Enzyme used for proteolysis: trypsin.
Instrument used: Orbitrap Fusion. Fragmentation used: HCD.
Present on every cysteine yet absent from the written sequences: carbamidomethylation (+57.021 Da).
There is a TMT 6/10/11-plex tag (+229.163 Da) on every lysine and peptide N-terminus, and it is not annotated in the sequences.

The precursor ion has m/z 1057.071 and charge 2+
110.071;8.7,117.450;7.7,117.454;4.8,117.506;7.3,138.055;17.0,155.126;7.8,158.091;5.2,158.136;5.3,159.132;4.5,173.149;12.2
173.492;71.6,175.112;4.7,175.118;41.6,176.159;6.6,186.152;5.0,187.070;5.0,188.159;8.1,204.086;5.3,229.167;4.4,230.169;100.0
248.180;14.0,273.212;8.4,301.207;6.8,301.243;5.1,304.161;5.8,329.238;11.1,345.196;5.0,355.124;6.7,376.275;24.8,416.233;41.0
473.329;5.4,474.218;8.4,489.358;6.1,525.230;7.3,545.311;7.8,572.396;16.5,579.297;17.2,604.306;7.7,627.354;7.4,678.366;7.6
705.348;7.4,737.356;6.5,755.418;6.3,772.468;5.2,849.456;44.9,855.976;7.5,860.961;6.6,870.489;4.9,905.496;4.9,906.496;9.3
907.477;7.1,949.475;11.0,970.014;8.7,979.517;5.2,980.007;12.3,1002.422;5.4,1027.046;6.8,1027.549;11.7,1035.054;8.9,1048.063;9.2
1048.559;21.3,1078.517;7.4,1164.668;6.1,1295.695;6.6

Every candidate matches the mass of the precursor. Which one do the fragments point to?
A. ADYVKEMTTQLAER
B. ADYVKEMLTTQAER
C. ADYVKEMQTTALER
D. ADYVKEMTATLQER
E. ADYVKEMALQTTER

The answer is B.

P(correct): 0.99
Peak assignments: 175.118 = y1, 304.161 = y2, 604.306 = y5, 705.348 = y6, 949.475 = y8, 1078.517 = y9, 849.456 = y12++, 301.207 = b1, 416.233 = b2, 579.297 = b3, 678.366 = b4, 1164.668 = b6, 1295.695 = b7, 755.418 = b9++, 905.496 = b12++, 970.014 = b13++, 158.091 = y1-NH3, 860.961 = b11-H2O++, 273.212 = a1, 1048.063 = p-H2O++, 1048.559 = p-NH3++, 230.169 = cleaved tag